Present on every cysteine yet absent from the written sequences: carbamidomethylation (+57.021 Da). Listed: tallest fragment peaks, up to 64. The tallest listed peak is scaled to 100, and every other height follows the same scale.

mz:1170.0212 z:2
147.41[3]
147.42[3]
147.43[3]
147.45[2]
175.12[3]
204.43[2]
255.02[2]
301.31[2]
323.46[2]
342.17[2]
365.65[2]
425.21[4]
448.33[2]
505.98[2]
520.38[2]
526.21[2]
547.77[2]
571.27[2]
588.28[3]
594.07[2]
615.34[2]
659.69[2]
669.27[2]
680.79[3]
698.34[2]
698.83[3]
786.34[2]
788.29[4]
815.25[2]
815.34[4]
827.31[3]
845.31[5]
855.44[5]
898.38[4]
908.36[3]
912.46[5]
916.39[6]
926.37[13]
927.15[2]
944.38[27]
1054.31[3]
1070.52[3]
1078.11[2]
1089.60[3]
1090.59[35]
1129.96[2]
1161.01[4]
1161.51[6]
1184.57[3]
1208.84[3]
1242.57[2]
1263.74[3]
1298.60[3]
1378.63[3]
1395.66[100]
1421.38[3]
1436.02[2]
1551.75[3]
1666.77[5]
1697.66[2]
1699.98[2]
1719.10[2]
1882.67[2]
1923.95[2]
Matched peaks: y1 175.12, y3 425.21, y4 588.28, y7 855.44, y8 912.46, y10 1070.52, y11 1184.57, y13 1298.60, y14 1395.66, y14(2+) 698.34, y16 1551.75, y17 1666.77, b7 788.29, b8 845.31, b9 944.38, y14-NH3 1378.63, b5-H2O 526.21, b8-H2O 827.31, b9-H2O 926.37, a9 916.39, prec-H2O(2+) 1161.01, prec-NH3(2+) 1161.51, y14(2+) M+1 698.83
Leading candidate: GLEDEEDGVPGGNGTGPGIYSYR
Assignment confidence: 99%
Mass error: -3.0 ppm; Explained intensity: 62%; Bonds covered: 12 of 22; Precursor neutral mass: 2338.028 Da

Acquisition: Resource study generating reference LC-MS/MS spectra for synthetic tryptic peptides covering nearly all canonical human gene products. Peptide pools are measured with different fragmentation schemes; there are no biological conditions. Frag. method: HCD. Material: synthetic peptides.